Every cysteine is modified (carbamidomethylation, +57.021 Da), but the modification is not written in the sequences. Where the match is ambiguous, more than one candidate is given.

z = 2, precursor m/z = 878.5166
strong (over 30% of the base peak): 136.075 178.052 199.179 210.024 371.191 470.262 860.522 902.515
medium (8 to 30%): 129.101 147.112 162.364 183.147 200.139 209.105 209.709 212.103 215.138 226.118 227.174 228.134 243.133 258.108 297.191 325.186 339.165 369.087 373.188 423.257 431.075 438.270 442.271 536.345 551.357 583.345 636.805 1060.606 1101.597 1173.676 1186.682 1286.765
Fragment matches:
147.112 y1
423.257 y3
536.345 y4
860.522 y8
1060.606 y10
1173.676 y11
1286.765 y12
243.133 b2
371.191 b3
470.262 b4
583.345 b5
129.101 y1-H2O
215.138 a2
199.179 internal IL-CO
200.139 internal QV-CO
226.118 internal PGA
227.174 internal IL
228.134 internal QV
258.108 internal EQ
325.186 internal PGAV
438.270 internal PGAVL
551.357 internal PGAVLL
136.075 imm Y
Suggested sequence: IEQVILAEPGAVLLYK, 99%
Modified residues: none
Formula: C83H138N18O23
Precursor mass error: +0.2 ppm
Backbone bonds with an ion: 9 of 15
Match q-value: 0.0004
Protein's organism: Mus musculus

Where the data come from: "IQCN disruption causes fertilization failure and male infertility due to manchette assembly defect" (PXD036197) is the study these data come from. The specimen is from Mus musculus. Recorded for this sample: strain: C57BL/6J; material: testis; time: 8 weeks of age; extract: calmodulin immunoprecipitation eluate. Protein cleavage by trypsin. Instrument | Q Exactive HF. Charge deconvolution was applied to those fragments whose charge was readable.